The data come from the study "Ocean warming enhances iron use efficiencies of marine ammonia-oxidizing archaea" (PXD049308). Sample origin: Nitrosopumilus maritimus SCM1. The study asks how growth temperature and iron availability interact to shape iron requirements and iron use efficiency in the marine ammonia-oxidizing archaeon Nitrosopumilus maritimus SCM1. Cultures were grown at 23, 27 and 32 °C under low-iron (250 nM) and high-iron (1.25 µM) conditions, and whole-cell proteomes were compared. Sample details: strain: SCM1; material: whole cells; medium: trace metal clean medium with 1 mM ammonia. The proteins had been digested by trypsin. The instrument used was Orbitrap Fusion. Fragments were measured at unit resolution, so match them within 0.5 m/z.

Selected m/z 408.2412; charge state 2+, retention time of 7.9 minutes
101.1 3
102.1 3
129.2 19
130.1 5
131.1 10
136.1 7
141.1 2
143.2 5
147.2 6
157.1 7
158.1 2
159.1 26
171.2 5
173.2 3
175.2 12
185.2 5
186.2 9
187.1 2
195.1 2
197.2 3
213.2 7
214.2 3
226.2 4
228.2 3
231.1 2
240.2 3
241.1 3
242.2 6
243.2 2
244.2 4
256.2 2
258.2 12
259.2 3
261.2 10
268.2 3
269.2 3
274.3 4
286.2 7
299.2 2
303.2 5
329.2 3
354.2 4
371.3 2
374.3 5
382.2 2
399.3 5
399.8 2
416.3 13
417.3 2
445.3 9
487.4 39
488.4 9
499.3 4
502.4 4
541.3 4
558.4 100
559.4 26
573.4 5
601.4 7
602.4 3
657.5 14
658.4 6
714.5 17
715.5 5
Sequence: TGVAALQR (confident, 99%)
Modified residues: none
Theoretical neutral mass: 814.4661 Da
Backbone bonds with an ion: 7 of 7
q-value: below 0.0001
Source protein: Acetolactate synthase small subunit (Nmar_1071, A9A4I9)
Protein's organism: Nitrosopumilus maritimus
Precursor neutral mass: 814.468 Da
Stretches of unproven order: none
Annotation: {"a2": 131.1, "b2-H2O": 141.1, "y1-H2O": 157.1, "b2": 159.1, "y1": 175.2, "b3-H2O": 240.2, "b3": 258.2, "y2-NH3": 286.2, "y2": 303.2, "b4": 329.2, "b5-H2O": 382.2, "y3": 416.3, "y3 13C": 417.3, "y4": 487.4, "y4 13C": 488.4, "y5-NH3": 541.3, "y5": 558.4, "y5 13C": 559.4, "y6": 657.5, "y6 13C": 658.4, "y7": 714.5, "y7 13C": 715.5}